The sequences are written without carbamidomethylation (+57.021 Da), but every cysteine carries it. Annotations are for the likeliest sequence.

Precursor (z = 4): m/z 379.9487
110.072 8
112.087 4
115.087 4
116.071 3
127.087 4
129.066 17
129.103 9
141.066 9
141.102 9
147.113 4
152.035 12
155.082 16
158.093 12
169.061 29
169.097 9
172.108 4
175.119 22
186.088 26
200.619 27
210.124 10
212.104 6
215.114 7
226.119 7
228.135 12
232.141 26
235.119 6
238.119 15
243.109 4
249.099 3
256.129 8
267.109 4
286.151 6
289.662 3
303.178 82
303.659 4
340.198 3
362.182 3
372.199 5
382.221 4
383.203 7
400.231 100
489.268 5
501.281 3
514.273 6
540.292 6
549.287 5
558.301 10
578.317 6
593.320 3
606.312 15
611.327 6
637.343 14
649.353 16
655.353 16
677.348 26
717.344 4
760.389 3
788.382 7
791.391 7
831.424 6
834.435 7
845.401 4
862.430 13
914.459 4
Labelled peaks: 175.119 is y1; 232.141 is y2; 303.178 is y3; 400.231 is y4; 200.619 is y4^2; 501.281 is y5; 558.301 is y6; 655.353 is y7; 186.088 is b2; 243.109 is b3; 791.391 is b8; 862.430 is b9; 286.151 is y3-17; 382.221 is y4-18; 383.203 is y4-17; 540.292 is y6-18; 637.343 is y7-18; 593.320 is y12-18^2; 169.061 is b2-17; 845.401 is b9-17; 158.093 is a2; 215.114 is a3; 834.435 is a9; 127.087 is internal PG-28; 129.066 is internal GA; 141.102 is internal AP-28; 155.082 is internal PG; 169.097 is internal AP; 226.119 is internal APG; 235.119 is internal PH; 238.119 is internal PGT-18; 256.129 is internal PGT; 372.199 is internal GASR; 110.072 is H immonium; 112.087 is R-17 immonium
Match: GQGASRPHAPGTPAGR
Chance of being right: 99%
Modifications: none
Theoretical neutral mass: 1515.7655 Da
Backbone bonds with an ion: 10 of 15
Species: Homo sapiens
Order not fixed by the main ion series: G1-Q2, A4-H8

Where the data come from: Species of origin: Homo sapiens. Sample conditions: strain: HEK293T; material: cells; method: Q Exactive, data-dependent MS/MS. The digest was prepared with trypsin. These are HCD spectra.